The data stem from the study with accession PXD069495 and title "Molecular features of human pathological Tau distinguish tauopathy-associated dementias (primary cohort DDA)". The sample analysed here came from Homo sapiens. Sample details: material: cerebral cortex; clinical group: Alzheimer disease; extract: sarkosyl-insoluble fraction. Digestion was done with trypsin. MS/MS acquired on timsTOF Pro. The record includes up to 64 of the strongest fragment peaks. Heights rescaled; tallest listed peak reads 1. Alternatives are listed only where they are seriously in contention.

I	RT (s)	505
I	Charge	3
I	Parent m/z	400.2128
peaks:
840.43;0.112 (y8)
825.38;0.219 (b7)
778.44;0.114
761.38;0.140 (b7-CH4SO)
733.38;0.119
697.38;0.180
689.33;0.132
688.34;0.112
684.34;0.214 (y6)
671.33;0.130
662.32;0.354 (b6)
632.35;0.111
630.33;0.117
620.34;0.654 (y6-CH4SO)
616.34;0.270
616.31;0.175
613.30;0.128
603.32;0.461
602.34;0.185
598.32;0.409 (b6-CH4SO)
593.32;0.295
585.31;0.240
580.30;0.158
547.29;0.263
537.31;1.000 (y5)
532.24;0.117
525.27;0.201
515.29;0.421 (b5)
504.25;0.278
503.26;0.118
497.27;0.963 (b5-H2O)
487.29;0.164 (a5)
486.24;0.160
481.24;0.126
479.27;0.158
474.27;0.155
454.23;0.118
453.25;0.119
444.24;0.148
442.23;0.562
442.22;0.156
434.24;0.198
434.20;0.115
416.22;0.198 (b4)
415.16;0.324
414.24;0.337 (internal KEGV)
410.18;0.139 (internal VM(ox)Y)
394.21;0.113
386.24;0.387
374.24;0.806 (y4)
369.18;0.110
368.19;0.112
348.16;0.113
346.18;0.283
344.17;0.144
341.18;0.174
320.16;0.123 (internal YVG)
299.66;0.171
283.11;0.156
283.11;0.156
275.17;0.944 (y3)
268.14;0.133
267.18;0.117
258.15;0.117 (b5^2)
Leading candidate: TKEGVM(ox)YVGAK
Confidence: confident, 99%
PTMs: oxidation on M6; Molecular formula: C52H87N13O17S; Monoisotopic mass: 1197.6064 Da; Error: +8.5 ppm; Backbone bonds with an ion: 6 of 10; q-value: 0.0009; From protein: Gamma-synuclein (SNCG, O76070); Observed mass: 1197.617 Da; Residues the ladder does not order: T1-E3, G9-K11